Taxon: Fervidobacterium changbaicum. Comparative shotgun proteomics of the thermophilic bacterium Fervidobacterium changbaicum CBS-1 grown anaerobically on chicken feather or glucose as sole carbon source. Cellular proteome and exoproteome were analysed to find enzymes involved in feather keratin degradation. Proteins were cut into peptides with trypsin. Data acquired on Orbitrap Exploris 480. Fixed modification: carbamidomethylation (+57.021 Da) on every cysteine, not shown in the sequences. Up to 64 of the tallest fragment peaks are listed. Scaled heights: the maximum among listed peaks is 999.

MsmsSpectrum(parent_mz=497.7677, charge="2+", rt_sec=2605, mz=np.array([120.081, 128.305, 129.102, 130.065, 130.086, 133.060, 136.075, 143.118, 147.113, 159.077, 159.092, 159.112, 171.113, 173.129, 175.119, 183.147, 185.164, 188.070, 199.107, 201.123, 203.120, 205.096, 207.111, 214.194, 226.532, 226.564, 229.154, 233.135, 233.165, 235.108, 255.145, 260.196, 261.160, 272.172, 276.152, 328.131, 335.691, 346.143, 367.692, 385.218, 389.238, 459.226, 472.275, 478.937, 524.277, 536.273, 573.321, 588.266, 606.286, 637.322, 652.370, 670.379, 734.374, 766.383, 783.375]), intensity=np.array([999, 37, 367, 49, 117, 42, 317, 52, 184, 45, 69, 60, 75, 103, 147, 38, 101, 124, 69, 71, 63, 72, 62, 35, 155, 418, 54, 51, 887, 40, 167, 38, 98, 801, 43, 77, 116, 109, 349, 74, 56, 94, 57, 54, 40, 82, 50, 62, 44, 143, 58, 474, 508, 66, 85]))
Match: FIPTM[+15.9949]IEK
Estimated confidence: confident
Not ruled out: -
Calculated mass: 993.5205 Da; Bond coverage: 6 of 7; Protein's organism: Fervidobacterium changbaicum; Order not fixed by the main ion series: F1-I2
Matched peaks: imm F 120.081, y1-18 129.102, y1-17 130.086, y1 147.113, int. PT-28 171.113, int. PT 199.107, a2 233.165, b2 261.160, y2 276.152, int. PTM[+15.9949]-18 328.131, y6-64(2+) 335.691, int. PTM[+15.9949] 346.143, y6(2+) 367.692, y3 389.238, int. IPTM[+15.9949] 459.226, y4-64 472.275, y4 536.273, y5-64 573.321, int. PTM[+15.9949]IE 588.266, y5 637.322, y6-64 670.379, y6 734.374